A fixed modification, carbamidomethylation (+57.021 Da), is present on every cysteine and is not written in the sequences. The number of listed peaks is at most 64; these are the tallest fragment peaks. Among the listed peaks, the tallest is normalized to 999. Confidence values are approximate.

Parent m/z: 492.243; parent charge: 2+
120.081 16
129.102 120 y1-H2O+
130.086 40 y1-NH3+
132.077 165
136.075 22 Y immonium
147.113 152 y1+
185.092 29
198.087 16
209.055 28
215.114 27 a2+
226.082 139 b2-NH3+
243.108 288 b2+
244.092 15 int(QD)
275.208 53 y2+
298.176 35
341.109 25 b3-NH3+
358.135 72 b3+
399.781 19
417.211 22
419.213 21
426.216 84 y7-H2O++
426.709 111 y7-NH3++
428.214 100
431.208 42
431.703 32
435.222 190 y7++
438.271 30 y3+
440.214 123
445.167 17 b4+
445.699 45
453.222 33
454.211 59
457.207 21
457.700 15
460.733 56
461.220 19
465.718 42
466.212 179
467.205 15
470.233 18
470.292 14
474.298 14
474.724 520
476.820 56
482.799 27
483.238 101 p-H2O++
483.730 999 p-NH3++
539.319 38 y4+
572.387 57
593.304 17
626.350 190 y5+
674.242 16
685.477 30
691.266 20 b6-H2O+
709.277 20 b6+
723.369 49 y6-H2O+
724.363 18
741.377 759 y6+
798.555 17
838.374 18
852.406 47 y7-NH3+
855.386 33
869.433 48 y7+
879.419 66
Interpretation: NQDSTYKK
Confidence: 0.99
Modified residues: none

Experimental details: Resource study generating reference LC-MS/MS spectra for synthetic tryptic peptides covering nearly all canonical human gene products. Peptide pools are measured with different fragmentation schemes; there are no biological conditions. The sample: run type: standard. Precursor fragmentation: HCD. These are synthetic peptides, not a digest.